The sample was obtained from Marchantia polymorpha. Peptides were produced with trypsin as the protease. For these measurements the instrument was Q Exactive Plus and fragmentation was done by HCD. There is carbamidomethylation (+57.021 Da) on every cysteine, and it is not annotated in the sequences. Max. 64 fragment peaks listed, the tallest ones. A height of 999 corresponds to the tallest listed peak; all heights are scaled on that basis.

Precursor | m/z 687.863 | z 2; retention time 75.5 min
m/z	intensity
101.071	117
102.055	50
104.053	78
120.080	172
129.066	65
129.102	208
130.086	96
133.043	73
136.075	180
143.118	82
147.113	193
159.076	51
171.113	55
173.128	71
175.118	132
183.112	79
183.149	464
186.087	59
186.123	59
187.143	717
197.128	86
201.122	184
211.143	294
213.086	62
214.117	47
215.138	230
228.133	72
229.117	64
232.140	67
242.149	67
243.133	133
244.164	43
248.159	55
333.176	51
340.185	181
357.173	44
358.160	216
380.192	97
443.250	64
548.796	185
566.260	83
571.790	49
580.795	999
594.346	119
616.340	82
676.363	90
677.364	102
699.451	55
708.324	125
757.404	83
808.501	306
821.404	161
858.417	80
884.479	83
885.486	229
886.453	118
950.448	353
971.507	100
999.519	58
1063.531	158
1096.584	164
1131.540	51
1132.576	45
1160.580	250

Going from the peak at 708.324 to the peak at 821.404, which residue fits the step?
Taking the difference yields 113.080, in agreement with leucine or isoleucine (L/I), residue mass 113.084.

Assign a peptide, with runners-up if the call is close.
1) TIPLEIM[Oxidation]VEGEK, 99%

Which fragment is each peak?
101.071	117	?
102.055	50	imm. E
104.053	78	imm. M
120.080	172	?
129.066	65	?
129.102	208	y1-H2O+
130.086	96	y1-NH3+
133.043	73	?
136.075	180	?
143.118	82	?
147.113	193	y1+
159.076	51	?
171.113	55	?
173.128	71	?
175.118	132	?
183.112	79	?
183.149	464	?
186.087	59	?
186.123	59	?
187.143	717	a2+
197.128	86	b2-H2O+
201.122	184	?
211.143	294	?
213.086	62	?
214.117	47	?
215.138	230	b2+
228.133	72	?
229.117	64	?
232.140	67	?
242.149	67	?
243.133	133	?
244.164	43	?
248.159	55	?
333.176	51	y3+
340.185	181	int PLE
357.173	44	?
358.160	216	?
380.192	97	?
443.250	64	?
548.796	185	y10-CH4SO++
566.260	83	?
571.790	49	y10-H2O++
580.795	999	y10++
594.346	119	?
616.340	82	?
676.363	90	?
677.364	102	?
699.451	55	?
708.324	125	y6+
757.404	83	y7-CH4SO+
808.501	306	?
821.404	161	y7+
858.417	80	?
884.479	83	?
885.486	229	?
886.453	118	y8-CH4SO+
950.448	353	y8+
971.507	100	?
999.519	58	?
1063.531	158	y9+
1096.584	164	y10-CH4SO+
1131.540	51	?
1132.576	45	?
1160.580	250	y10+

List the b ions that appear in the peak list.
b2.

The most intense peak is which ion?
That peak, m/z 580.795, is y10++: the last 10 residues (PLEIMVEGEK), charge 2+.